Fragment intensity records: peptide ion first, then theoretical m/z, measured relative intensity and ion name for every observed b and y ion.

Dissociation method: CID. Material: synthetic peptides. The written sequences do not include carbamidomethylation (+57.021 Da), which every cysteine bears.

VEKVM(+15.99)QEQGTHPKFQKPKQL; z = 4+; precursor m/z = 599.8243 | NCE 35
205.14	4	y5^3
229.12	69	b2
243.16	17	y4^2
260.16	30	y2
302.16	10	b5^2
307.21	1	y5^2
339.55	36	y8^3
357.21	256	b3
366.19	9	b6^2
371.23	3	y6^2
388.26	64	y3
417.58	20	y10^3
428.54	13	b11^3
430.71	34	b7^2
444.77	20	y7^2
451.27	20	y11^3
456.28	51	b4
470.27	35	y12^3
485.31	203	y4
494.74	52	b8^2
508.82	16	y8^2
512.96	190	y13^3
523.25	17	b9^2
552.61	70	b14^3
555.97	169	y14^3
557.34	171	y9^2
573.78	38	b10^2
595.30	1	b15^3
603.32	2	b5
613.40	22	y5
625.87	81	y10^2
638.00	94	b16^3
642.31	55	b11^2
647.67	105	y16^3
670.35	55	b17^3
676.40	40	y11^2
680.69	232	y17^3
690.83	15	b12^2
704.91	322	y12^2
713.05	177	b18^3
723.39	999	y18^3
731.38	24	b6
741.46	23	y6
754.88	114	b13^2
755.73	101	b19^3
766.41	542	y19^3
768.94	194	y13^2
828.41	21	b14^2
833.46	106	y14^2
860.42	32	b7
888.53	35	y7
892.44	11	b15^2
897.49	42	y15^2
956.49	9	b16^2
971.00	6	y16^2
988.48	9	b8
1016.63	8	y8
1020.54	9	y17^2
1045.50	6	b9
1069.06	1	b18^2
1113.68	12	y9
1146.55	2	b10
1283.60	1	b11

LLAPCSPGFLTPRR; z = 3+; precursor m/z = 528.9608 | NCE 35
166.11	1	y2^2
175.12	2	y1
227.18	157	b2
265.16	1	y4^2
298.21	112	b3
331.22	1	y2
395.24	1	y6^2
395.27	1	b4
428.27	3	y3
472.28	7	y8^2
515.79	17	y9^2
555.30	3	b5
595.81	21	y10^2
642.33	1	b6
642.40	1	y5
644.33	999	y11^2
679.85	727	y12^2
705.88	4	b13^2
736.40	29	y13^2
739.38	1	b7
789.47	1	y6
796.40	1	b8
846.49	1	y7
1030.58	1	y9
1056.55	1	b10

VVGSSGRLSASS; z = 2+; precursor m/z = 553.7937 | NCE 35
193.08	53	y2
199.14	163	b2
256.17	32	b3
264.12	19	y3
322.18	1	b7^2
339.18	1	y7^2
343.20	42	b4
351.15	21	y4
382.70	9	y8^2
422.24	10	b9^2
426.21	5	y9^2
430.23	33	b5
454.73	285	y10^2
457.76	72	b10^2
464.24	57	y5
487.25	30	b6
501.27	250	b11^2
504.26	96	y11^2
620.34	19	y6
643.35	67	b7
677.36	172	y7
756.44	84	b8
764.39	181	y8
843.47	97	b9
851.42	79	y9
908.44	999	y10
914.51	192	b10
1001.54	3	b11
1007.51	19	y11

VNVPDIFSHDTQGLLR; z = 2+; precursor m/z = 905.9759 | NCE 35
288.20	6	y2
313.19	13	b3
401.29	5	y3
410.24	3	b4
458.31	20	y4
470.25	7	y8^2
505.26	5	b9^2
525.27	9	b5
562.77	2	b10^2
586.37	23	y5
587.30	16	y10^2
613.30	3	b11^2
638.35	28	b6
643.85	95	y11^2
677.33	3	b12^2
687.41	121	y6
701.36	6	y12^2
705.84	2	b13^2
749.89	999	y13^2
785.42	38	b7
799.42	213	y14^2
802.44	73	y7
856.44	37	y15^2
872.45	13	b8
939.50	94	y8
1009.51	27	b9
1026.53	158	y9
1124.54	59	b10
1173.60	181	y10
1225.58	10	b11
1286.69	57	y11
1353.64	16	b12
1401.71	20	y12
1410.66	4	b13
1498.76	159	y13
1523.75	14	b14
1597.83	2	y14
1636.83	18	b15

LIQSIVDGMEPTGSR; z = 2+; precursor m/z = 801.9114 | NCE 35
227.18	4	b2
262.15	7	y2
319.17	27	y3
355.23	40	b3
417.69	1	y8^2
420.22	6	y4
442.27	39	b4
475.21	1	y9^2
517.27	780	y5
555.35	162	b5
624.80	2	y12^2
646.32	421	y6
654.42	143	b6
688.83	192	y13^2
745.37	11	y14^2
769.45	191	b7
777.36	99	y7
826.47	42	b8
834.38	368	y8
949.40	444	y9
957.51	244	b9
1048.47	999	y10
1086.55	477	b10
1161.56	55	y11
1183.60	11	b11
1248.59	124	y12
1284.65	36	b12
1341.67	19	b13
1376.65	25	y13
1428.70	20	b14

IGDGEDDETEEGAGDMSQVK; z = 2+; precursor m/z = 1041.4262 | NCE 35
343.16	4	b4
374.24	28	y3
461.27	159	y4
472.20	41	b5
511.23	8	y10^2
587.23	108	b6
592.31	345	y5
626.28	5	y12^2
702.26	136	b7
707.34	121	y6
748.31	11	y14^2
764.36	638	y7
805.83	6	y15^2
831.30	119	b8
835.40	205	y8
870.35	22	y16^2
892.42	999	y9
898.86	84	y17^2
932.35	89	b9
956.37	57	y18^2
984.88	140	y19^2
1021.46	627	y10
1061.39	104	b10
1150.50	394	y11
1190.43	304	b11
1247.45	68	b12
1251.55	502	y12
1318.49	185	b13
1375.51	34	b14
1380.59	232	y13
1490.54	212	b15
1495.62	233	y14
1610.65	170	y15
1621.58	51	b16
1708.61	16	b17
1739.69	13	y16
1796.71	8	y17
1836.67	31	b18
1911.74	4	y18
1935.74	52	b19
1968.76	1	y19

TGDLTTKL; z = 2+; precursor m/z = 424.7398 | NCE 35
132.10	154	y1
159.08	231	b2
260.20	179	y2
274.10	717	b3
288.19	5	y5^2
345.71	12	y6^2
359.19	528	b7^2
361.24	297	y3
374.22	12	y7^2
387.19	322	b4
462.29	999	y4
488.24	162	b5
575.38	554	y5
589.28	201	b6
690.40	701	y6
717.38	697	b7
747.42	206	y7

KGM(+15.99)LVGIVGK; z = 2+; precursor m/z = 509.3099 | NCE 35
147.11	35	y1
186.12	192	b2
204.13	404	y2
237.16	1	y5^2
273.16	4	b5^2
303.20	343	y3
333.16	26	b3
343.23	20	y7^2
358.21	21	b7^2
407.75	25	b8^2
416.29	104	y4
416.75	104	y8^2
436.26	57	b9^2
445.26	48	y9^2
446.24	89	b4
473.31	378	y5
545.31	222	b5
572.38	220	y6
602.33	95	b6
685.46	159	y7
715.42	449	b7
814.49	681	b8
832.50	186	y8
871.51	286	b9
889.52	999	y9

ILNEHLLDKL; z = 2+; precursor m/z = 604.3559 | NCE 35
227.18	72	b2
260.20	264	y2
301.20	9	y5^2
304.16	10	b5^2
341.22	34	b3
369.73	20	y6^2
375.22	92	y3
417.25	22	b7^2
470.26	58	b4
474.76	42	b8^2
488.31	176	y4
491.27	272	y8^2
538.81	999	b9^2
547.81	555	y9^2
607.32	33	b5
720.40	187	b6
738.45	113	y6
833.49	266	b7
867.49	67	y7
948.51	369	b8
981.54	209	y8
1076.61	56	b9
1094.62	42	y9

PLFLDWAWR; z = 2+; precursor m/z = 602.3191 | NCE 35
175.12	14	y1
211.14	205	b2
309.66	2	y4^2
358.21	237	b3
361.20	114	y2
432.24	104	y3
471.30	121	b4
497.25	24	y7^2
553.79	28	y8^2
586.32	299	b5
618.31	365	y4
733.34	425	y5
772.40	53	b6
843.44	63	b7
846.43	381	y6
993.49	999	y7
1029.52	47	b8
1106.58	88	y8

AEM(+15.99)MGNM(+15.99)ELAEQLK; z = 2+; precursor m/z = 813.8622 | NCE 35
260.20	36	y2
348.12	139	b3
388.26	136	y3
479.16	48	b4
489.25	2	y8^2
517.30	382	y4
536.18	57	b5
574.78	7	y10^2
588.34	614	y5
640.30	35	y11^2
650.23	68	b6
701.42	204	y6
713.82	999	y12^2
778.34	47	y13^2
797.26	91	b7
830.46	223	y7
926.31	88	b8
977.50	193	y8
1039.39	235	b9
1091.54	232	y9
1110.43	263	b10
1148.56	732	y10
1239.47	233	b11
1279.60	449	y11
1367.53	122	b12
1426.64	22	y12
1480.61	201	b13

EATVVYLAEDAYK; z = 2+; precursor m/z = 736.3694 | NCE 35
302.13	35	b3
310.18	55	y2
381.21	36	y3
401.20	50	b4
405.21	2	y7^2
496.24	144	y4
500.27	213	b5
536.27	4	y9^2
625.28	292	y5
636.33	17	y11^2
663.33	105	b6
671.85	12	y12^2
696.32	540	y6
776.42	136	b7
809.40	381	y7
847.46	105	b8
972.47	999	y8
976.50	74	b9
1071.54	572	y9
1091.53	41	b10
1162.56	82	b11
1170.60	107	y10
1271.65	87	y11
1325.63	103	b12
1342.69	4	y12

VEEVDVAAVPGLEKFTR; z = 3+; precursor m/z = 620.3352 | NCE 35
229.12	95	b2
276.17	2	y2
276.17	2	y4^2
358.16	73	b3
397.23	10	y6^2
423.24	4	y3
457.23	53	b4
474.27	72	y8^2
523.80	79	y9^2
551.33	4	y4
559.32	126	y10^2
572.26	58	b5
594.84	332	y11^2
644.37	110	y12^2
671.32	46	b6
680.37	4	y5
701.89	347	y13^2
718.89	1	b14^2
742.36	40	b7
751.42	242	y14^2
792.42	12	b15^2
793.46	10	y6
813.40	46	b8
815.94	999	y15^2
842.94	5	b16^2
850.48	1	y7
880.46	112	y16^2
912.47	21	b9
947.53	40	y8
1009.52	1	b10
1046.60	6	y9
1066.54	2	b11
1117.64	3	y10